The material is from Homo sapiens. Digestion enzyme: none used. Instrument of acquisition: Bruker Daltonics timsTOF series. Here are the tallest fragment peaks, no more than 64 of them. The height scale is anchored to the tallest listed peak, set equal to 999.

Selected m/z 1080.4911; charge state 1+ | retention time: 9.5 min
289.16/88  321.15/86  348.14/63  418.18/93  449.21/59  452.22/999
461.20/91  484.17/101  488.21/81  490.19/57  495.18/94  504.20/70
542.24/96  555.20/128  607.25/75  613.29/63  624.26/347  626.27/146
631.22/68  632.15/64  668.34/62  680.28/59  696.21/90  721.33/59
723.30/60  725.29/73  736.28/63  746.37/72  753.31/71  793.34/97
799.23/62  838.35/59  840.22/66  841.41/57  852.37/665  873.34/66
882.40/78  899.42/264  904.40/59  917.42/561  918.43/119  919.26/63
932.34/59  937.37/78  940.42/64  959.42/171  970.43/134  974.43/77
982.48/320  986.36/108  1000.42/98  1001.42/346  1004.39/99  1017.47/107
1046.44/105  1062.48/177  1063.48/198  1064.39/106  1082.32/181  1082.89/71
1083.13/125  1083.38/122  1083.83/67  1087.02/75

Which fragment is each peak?
- 452.22: y3 +NRY
- 624.26: y5 +GD
- 753.31: y6 +E
- 852.37: y7 +V
- 899.42: b8
- 607.25: y5-NH3
- 736.28: y6-NH3
- 725.29: b7-H2O
- 882.40: b8-NH3
- 1062.48: precursor-H2O
- 1063.48: precursor-NH3

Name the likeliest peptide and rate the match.
VEVEGDNRY (99%)